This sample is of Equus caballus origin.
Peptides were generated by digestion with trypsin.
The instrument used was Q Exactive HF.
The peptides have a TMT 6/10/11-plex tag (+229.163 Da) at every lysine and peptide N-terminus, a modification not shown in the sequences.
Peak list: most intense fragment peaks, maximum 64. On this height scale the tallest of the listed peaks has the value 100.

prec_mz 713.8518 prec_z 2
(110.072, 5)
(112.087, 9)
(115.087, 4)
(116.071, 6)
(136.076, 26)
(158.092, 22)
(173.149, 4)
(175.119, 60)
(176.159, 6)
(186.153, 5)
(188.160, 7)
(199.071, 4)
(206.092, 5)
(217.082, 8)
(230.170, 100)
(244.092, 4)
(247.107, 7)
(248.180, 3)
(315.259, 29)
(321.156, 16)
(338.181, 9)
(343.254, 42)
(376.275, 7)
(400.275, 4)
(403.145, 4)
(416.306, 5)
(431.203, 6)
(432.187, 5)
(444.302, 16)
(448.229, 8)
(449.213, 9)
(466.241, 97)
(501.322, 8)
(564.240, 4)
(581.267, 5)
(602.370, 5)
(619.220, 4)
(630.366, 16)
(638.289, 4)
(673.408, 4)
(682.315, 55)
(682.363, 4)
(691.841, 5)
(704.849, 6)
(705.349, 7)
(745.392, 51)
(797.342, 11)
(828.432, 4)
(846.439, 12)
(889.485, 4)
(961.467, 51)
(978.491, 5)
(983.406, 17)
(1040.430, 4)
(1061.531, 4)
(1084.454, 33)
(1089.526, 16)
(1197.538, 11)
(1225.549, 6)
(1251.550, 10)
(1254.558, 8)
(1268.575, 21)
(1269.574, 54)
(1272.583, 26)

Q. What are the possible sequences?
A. {"LTGEDTDQYR": 0.99}

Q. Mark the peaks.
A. imm R-NH3 = 112.087 | imm Y = 136.076 | y1-NH3 = 158.092 | y1 = 175.119 | DT-H2O internal = 199.071 | DT internal = 217.082 | tag ion = 230.170 | DQ internal = 244.092 | a1 = 315.259 | y2-NH3 = 321.156 | y2 = 338.181 | b1 = 343.254 | TGED internal = 403.145 | a2 = 416.306 | b2 = 444.302 | y3-H2O = 448.229 | y3-NH3 = 449.213 | y3 = 466.241 | b3 = 501.322 | y4-NH3 = 564.240 | y4 = 581.267 | a4 = 602.370 | b4 = 630.366 | y5 = 682.315 | precursor-H2O++ = 704.849 | precursor-H2O++ 13C = 705.349 | b5 = 745.392 | y6 = 797.342 | b6-H2O = 828.432 | b6 = 846.439 | b7 = 961.467 | y8 = 983.406 | a8 = 1061.531 | y9 = 1084.454 | b8 = 1089.526

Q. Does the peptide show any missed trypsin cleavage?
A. It has none.

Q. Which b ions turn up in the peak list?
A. b1, b2, b3, b4, b5, b6, b7 and b8.

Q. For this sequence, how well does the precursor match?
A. m/z calculated: 713.8542. Resulting error: -3.4 ppm.